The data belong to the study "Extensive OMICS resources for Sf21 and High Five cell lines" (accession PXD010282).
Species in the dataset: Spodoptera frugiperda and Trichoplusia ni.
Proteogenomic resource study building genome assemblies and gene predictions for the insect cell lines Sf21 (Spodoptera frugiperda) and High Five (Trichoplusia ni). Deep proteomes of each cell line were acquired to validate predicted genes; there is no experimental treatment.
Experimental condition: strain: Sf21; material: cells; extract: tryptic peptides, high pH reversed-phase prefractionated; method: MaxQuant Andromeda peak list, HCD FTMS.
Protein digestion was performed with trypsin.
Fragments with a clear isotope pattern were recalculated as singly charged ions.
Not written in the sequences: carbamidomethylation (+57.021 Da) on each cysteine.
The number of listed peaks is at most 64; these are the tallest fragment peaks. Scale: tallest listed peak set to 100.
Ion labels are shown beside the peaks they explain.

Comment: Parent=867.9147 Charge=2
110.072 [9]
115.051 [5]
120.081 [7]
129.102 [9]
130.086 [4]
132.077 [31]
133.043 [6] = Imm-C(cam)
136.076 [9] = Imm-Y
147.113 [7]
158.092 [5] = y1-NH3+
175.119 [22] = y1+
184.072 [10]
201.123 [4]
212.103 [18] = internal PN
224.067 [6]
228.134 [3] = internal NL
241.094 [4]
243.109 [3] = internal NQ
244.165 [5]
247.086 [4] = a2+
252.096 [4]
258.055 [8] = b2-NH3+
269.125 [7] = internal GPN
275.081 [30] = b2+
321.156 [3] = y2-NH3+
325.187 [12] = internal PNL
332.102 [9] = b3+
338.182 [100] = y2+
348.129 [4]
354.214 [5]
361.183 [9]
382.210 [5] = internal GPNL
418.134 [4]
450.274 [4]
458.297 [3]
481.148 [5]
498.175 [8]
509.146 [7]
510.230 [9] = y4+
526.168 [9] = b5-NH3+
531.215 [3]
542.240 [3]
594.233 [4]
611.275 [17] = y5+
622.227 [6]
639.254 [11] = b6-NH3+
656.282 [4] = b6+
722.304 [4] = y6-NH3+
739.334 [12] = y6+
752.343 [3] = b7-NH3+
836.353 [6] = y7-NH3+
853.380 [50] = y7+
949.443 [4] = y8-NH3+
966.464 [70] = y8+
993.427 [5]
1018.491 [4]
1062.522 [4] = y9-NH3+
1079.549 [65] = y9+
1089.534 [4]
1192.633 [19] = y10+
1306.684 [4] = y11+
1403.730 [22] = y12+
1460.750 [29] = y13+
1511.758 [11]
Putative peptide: NCGPNLLLNQTGDYR (secure)
Mods: only the fixed ones
Theoretical neutral mass: 1733.8155 Da
Mass error: -0.4 ppm
Share of listed intensity explained: 75%
Bond coverage: 12 of 14
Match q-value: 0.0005
From protein: Ribosome assembly protein 1 (LOC118273875, A0A9R0EBM1)
Position in protein: 817-831
Taxon: Spodoptera frugiperda
Neutral mass: 1733.815 Da
Stretches of unproven order: N1-C2, G12-D13